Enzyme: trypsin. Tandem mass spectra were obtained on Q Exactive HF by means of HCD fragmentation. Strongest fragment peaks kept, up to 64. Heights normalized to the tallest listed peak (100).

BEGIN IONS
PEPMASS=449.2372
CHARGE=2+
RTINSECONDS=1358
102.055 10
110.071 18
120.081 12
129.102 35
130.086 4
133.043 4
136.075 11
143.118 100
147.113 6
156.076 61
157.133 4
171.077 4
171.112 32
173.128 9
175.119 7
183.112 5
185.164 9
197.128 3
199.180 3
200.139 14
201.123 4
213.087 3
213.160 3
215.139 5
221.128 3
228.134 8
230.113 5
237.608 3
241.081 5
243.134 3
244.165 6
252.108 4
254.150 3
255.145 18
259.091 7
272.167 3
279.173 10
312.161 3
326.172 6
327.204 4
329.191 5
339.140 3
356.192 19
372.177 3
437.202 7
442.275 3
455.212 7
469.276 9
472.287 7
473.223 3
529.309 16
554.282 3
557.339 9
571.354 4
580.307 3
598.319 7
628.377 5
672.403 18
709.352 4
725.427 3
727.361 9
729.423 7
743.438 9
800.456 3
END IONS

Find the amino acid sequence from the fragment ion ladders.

At charge 2+, a precursor m/z of 449.2372 gives a neutral mass of 896.460 Da.

The y series is read from the C-terminus and starts from water plus a proton (19.018):
y1 156.076: +137.058 = H
y2 255.145: +99.069 = V
y3 356.192: +101.047 = T
y4 469.276: +113.084 = L/I
y5 598.319: +129.043 = E
y6 727.361: +129.042 = E
Gap between the last y ion and the whole peptide (MH+): 170.11 = possibly A + V, or G + L/I

The steps fix [170.11 Da]EELTVH, where a mass stands for residues that they leave open. Leu and Ile weigh the same, so both are written L.

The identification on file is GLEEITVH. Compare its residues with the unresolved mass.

Gap 170.11 -> GL (170.106)
Peptide mass: 896.460 Da (calculated).

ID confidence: confident, 99%
Peak assignments:
- 102.055: imm E
- 110.071: imm H
- 143.118: a(2)
- 156.076: y(1)
- 171.112: b(2)
- 173.128: int(TV-CO)
- 183.112: int(TV-H2O)
- 197.128: int(IT-H2O)
- 201.123: int(TV)
- 215.139: int(IT)
- 241.081: int(EE-H2O)
- 243.134: int(LE)
- 255.145: y(2)
- 259.091: int(EE)
- 356.192: y(3)
- 372.177: int(LEE)
- 469.276: y(4)
- 473.223: int(EEIT)
- 580.307: y(5)-H2O
- 598.319: y(5)
- 709.352: y(6)-H2O
- 727.361: y(6)